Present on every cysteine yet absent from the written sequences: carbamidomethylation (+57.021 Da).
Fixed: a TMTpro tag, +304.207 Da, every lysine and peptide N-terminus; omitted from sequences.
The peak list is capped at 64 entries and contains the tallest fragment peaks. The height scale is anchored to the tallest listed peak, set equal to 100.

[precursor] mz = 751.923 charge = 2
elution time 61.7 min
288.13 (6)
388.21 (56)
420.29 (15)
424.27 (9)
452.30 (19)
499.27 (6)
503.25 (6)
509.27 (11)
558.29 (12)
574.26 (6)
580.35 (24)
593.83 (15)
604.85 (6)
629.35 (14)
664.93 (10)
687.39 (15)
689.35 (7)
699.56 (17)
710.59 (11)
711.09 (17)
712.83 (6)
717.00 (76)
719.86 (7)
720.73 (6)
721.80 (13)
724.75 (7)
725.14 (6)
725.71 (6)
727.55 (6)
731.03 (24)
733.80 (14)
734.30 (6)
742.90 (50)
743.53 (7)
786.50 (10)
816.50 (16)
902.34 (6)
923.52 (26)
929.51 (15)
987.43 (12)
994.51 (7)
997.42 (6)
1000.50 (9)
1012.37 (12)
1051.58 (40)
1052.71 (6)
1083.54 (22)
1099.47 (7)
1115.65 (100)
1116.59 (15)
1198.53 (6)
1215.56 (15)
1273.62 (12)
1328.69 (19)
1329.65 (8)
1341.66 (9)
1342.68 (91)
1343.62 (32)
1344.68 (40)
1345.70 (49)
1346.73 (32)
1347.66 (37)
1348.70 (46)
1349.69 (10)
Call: FGAHVLADAAAR
P(correct): 99%
Molecular formula: C61[13C]7H108N18[15N]2O18
Explained intensity: 43%
Species: Streptomyces formicae
Residues the ladder does not order: none
Matched peaks:
y4: 388.21
y5: 503.25
y6: 574.26
y6^2: 288.13
y7: 687.39
y8: 786.50
y9: 923.52
y10: 994.51
y11: 1051.58
b1: 452.30
b2: 509.27
b3: 580.35
b5: 816.50
b6: 929.51
b7: 1000.50
b8: 1115.65
b8^2: 558.29
b9^2: 593.83
b10^2: 629.35
b11: 1328.69
b11^2: 664.93
a1: 424.27
a4: 689.35
precursor-H2O^2: 742.90
y11 13C: 1052.71
b8 13C: 1116.59
b11 13C: 1329.65

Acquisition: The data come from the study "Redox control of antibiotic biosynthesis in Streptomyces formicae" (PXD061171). The sample was sourced from Streptomyces formicae. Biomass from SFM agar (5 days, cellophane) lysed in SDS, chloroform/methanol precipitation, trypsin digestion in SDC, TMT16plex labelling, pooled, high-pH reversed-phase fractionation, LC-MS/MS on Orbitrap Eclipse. The sample: material: whole-cell biomass; medium: SFM agar; time: 5 days growth. Enzyme used for proteolysis: trypsin. Which instrument and fragmentation? Orbitrap Eclipse and CID. Fragment masses are of low resolution, good to about 0.5 m/z.